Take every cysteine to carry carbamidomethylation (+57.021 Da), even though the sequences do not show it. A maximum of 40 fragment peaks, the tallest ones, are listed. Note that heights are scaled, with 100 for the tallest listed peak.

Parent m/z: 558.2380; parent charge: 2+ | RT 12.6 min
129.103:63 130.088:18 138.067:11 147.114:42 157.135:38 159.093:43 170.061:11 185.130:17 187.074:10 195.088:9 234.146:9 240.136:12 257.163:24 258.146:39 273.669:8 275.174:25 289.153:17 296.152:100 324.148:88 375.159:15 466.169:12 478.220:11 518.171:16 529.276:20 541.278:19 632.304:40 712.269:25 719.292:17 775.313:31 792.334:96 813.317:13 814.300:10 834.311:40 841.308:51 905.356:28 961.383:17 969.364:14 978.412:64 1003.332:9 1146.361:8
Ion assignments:
y1 +K	147.114
y2 +Q	275.174
y7	632.304
y8 +C	792.334
y9 +W	978.412
b2 +HW	324.148
b7	712.269
b8 +E	841.308
b9 +Q	969.364
y1-H2O	129.103
y1-NH3	130.088
y2-H2O	257.163
y2-NH3	258.146
y8-NH3	775.313
y9-NH3	961.383
b3-H2O	466.169
a2	296.152
a8	813.317
int. GE	187.074
Imm-W	159.093
Interpretation: HWCGGGGEQK
Assignment confidence: 99%
Chemical formula: C46H66N16O15S
Theoretical neutral mass: 1114.4614 Da
Precursor error: +0.0 ppm
Matched intensity: 72%
Backbone bonds with an ion: 6 of 9
From protein: Protein purity of essence (LOC113494523, A0A7E5VK81)
Residues: 2293-2302
Observed mass: 1114.461 Da

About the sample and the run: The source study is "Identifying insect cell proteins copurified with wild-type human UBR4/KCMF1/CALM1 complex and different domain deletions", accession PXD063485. Sample origin: Trichoplusia ni. Sample conditions: strain: High Five cells; material: purified recombinant human UBR4/KCMF1/CALM1 complex with copurified insect proteins; extract: HisTrap affinity and size-exclusion purification. Enzyme used for proteolysis: trypsin. Data were collected with HCD fragmentation on Orbitrap Exploris 480.